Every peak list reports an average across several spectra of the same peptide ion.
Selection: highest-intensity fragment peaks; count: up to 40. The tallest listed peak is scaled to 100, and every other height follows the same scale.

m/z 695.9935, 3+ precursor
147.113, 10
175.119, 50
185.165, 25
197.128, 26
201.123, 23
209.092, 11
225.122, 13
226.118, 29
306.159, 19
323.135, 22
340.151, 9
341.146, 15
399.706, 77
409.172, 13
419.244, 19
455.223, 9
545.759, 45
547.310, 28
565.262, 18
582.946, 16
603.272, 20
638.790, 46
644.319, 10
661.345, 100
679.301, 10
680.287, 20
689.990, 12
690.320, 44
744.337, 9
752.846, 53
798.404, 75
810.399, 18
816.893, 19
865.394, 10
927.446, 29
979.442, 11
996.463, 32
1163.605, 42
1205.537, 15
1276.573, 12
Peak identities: 175.119 = y1, 197.128 = a2, 225.122 = b2, 306.159 = y2, 340.151 = b3, 399.706 = y6^2, 419.244 = y3, 455.223 = y7-18^2, 545.759 = y8^2, 565.262 = b5-17, 582.946 = y14^3, 603.272 = y9^2, 638.790 = y10^2, 644.319 = y5-17, 661.345 = y5, 679.301 = b6-18, 680.287 = b6-17, 689.990 = precursor-18^3, 690.320 = precursor-17^3, 744.337 = y12-17^2, 752.846 = y12^2, 798.404 = y6, 810.399 = b7, 816.893 = y13^2, 865.394 = y14-17^2, 927.446 = y7, 979.442 = b9-17, 996.463 = b9, 1205.537 = y9, 1276.573 = y10
Best match: Q(pyro)LDNKDIADYEHNQLMR
How sure: very strong, 99%
Chemical formula: C88H136N26O31S | Calculated mass: 2084.9586 Da | Share of listed intensity explained: 80% | Bond coverage: 13 of 16 | Source protein: Phosphoenolpyruvate carboxylase (ppc, P00864) | Position in protein: 160-176

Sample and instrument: Species: Escherichia coli. The experiment used HCD for fragmentation.